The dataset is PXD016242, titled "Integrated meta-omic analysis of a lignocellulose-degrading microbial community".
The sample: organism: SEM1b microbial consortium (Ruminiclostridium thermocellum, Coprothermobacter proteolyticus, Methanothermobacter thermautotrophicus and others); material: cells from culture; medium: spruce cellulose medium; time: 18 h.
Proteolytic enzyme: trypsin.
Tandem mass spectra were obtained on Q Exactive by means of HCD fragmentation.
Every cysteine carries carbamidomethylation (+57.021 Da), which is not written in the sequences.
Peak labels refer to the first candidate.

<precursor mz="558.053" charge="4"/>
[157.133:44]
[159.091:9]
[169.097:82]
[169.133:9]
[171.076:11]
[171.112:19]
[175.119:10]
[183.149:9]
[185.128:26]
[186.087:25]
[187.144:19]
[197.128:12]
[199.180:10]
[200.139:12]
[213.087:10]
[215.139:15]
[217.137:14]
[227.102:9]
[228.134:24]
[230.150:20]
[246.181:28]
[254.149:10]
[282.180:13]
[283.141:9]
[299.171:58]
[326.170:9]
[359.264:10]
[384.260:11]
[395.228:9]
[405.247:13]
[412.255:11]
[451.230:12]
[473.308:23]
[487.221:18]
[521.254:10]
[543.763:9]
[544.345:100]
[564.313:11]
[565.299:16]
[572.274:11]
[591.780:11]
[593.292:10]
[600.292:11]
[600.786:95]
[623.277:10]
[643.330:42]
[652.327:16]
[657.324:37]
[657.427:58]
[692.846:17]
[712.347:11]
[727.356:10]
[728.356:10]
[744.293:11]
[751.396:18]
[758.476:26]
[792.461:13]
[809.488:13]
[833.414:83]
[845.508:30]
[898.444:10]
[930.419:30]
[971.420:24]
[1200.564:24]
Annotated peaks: [(246.181, "y2"), (359.264, "y3"), (473.308, "y4"), (544.345, "y5"), (657.427, "y6"), (758.476, "y7"), (845.508, "y8"), (230.150, "b2"), (487.221, "b9++"), (543.763, "b10++"), (572.274, "b11++"), (1200.564, "b12"), (600.786, "b12++"), (657.324, "b13++"), (692.846, "b14++"), (591.780, "b12-H2O++"), (727.356, "b15-H2O++"), (228.134, "int(LGG)"), (299.171, "int(LAN)"), (412.255, "int(LANI)"), (451.230, "int(HAQ[Deamidated]L)")]
Peptide call: TKDSFGHAQ[Deamidated]LGGLASTLANIVK [90%]
Elemental formula: C98H161N27O32; Calculated mass: 2228.1801 Da; Backbone bonds with an ion: 13 of 21; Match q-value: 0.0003; Protein's organism: Acetivibrio thermocellus; Order not shown by the fragments: T1-K2, D3-Q9, V21-K22